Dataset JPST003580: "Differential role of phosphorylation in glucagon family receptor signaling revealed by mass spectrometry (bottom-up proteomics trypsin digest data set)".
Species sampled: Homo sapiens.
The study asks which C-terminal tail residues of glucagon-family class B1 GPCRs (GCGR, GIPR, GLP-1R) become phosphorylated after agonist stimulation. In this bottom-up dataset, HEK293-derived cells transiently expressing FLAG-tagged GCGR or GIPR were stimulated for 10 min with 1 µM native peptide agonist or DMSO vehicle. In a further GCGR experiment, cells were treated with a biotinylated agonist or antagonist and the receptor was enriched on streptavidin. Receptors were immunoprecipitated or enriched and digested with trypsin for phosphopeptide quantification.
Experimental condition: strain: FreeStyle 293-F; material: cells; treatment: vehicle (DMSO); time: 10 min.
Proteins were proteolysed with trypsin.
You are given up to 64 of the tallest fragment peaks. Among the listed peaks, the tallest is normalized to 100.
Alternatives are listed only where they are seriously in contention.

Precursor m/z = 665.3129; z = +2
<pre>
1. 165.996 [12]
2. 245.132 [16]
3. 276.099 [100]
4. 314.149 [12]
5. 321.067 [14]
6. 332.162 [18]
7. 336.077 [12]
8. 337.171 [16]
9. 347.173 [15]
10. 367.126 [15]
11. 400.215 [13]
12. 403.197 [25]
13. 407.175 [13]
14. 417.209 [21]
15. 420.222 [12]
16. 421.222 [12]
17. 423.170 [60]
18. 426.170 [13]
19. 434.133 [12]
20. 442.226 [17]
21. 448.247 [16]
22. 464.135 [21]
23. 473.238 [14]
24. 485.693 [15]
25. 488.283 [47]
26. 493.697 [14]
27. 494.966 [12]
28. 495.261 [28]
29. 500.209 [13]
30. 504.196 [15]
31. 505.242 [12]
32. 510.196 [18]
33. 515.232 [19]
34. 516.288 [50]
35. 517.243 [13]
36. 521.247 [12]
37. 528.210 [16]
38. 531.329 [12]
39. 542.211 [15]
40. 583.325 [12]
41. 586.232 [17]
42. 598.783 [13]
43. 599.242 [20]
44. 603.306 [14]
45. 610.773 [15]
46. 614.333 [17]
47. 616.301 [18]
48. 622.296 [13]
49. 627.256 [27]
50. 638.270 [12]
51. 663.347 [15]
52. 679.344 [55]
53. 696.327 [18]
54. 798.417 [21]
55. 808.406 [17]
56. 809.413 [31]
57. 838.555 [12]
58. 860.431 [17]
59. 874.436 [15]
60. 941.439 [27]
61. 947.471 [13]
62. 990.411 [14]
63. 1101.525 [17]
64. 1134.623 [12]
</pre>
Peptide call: DIPFSAIYFPC[Carbamidomethyl] (prob. 99%)
Mass error: +0.1 ppm | Matched intensity: 15% | Bonds covered: 4 of 10 | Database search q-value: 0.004 | Taxon: Homo sapiens | Neutral mass: 1328.611 Da | Peptide ends: one end was not made by the enzyme
Fragment ions:
y2	276.099
y3	423.170
b4	473.238
y4	586.232